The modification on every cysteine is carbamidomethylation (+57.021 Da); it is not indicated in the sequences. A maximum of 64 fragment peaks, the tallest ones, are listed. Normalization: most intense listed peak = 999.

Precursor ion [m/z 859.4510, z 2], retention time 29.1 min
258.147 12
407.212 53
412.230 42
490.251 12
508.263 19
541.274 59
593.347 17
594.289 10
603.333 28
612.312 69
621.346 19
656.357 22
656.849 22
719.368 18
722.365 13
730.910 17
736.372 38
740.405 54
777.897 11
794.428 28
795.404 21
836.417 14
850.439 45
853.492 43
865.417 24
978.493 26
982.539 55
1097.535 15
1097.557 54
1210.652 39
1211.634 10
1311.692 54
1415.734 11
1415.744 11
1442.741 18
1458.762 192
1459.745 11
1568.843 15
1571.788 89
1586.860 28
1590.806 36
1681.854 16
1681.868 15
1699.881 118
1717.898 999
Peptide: MKFTIDEIKAEHQK [high, 99%]
Mass error: +0.3 ppm
Bond coverage: 13 of 13
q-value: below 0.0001
Observed mass: 1716.887 Da
Peak assignments:
- y2-NH3, 258.147
- b3, 407.212
- y3, 412.230
- b4-H2O, 490.251
- b4, 508.263
- y4, 541.274
- a5, 593.347
- b5-H2O, 603.333
- y5, 612.312
- b5, 621.346
- y11^2, 656.357
- b12^2, 722.365
- b6, 736.372
- y6, 740.405
- b13-NH3^2, 777.897
- precursor-H2O^2, 850.439
- y7, 853.492
- b7, 865.417
- b8, 978.493
- y8, 982.539
- y9, 1097.557
- y10, 1210.652
- y11, 1311.692
- y12, 1458.762
- y13-H2O, 1568.843
- b13, 1571.788
- y13, 1586.860
- precursor, 1717.898

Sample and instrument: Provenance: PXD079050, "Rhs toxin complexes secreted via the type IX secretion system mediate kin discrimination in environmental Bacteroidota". In terms of species, the sample is from Chryseobacterium nematophagum. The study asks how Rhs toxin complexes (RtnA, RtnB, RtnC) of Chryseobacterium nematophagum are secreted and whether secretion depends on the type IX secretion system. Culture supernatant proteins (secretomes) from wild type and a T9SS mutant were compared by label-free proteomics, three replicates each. Sample details: material: culture supernatant (secreted proteins); genotype: wild type; time: overnight culture; extract: TCA precipitation. Enzyme: trypsin. The data come from timsTOF HT.